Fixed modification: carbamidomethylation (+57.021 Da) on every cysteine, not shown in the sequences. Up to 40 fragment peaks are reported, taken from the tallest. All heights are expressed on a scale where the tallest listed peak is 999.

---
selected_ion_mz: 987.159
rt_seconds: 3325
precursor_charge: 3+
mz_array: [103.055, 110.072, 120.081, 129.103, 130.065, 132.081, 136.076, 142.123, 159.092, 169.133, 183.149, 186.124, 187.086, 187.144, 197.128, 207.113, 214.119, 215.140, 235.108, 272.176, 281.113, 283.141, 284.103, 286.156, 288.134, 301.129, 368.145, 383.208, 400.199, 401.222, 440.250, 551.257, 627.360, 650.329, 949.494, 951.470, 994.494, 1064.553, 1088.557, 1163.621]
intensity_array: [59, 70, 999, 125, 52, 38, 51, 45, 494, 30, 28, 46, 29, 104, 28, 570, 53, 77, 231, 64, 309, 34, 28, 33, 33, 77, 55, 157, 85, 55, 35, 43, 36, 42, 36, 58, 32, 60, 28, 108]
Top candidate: LTWIDANHLVSTGQDSNIKVWNVSFD [90%]
Elemental formula: C133H199N35O42; Explained intensity: 83%; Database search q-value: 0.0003; Neutral mass: 2958.455 Da
What each peak is:
immonium H	110.07
immonium F	120.08
immonium W	159.09
int NV-CO	186.12
a2	187.14
b2-H2O	197.13
int SF-CO	207.11
int NV	214.12
b2	215.14
int SF	235.11
y2	281.11
int VW	286.16
int TW	288.13
int WN	301.13
y3	368.15
b3-H2O	383.21
int VWN	400.20
b3	401.22
b8	951.47
y8	994.49
b9	1064.55
b20-NH3 2+	1088.56
b10	1163.62

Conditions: The sample derives from Macrostomum lignano. Sample details: strain: DV1. Digestion enzyme: trypsin. Instrument: Q Exactive (fragmentation by HCD).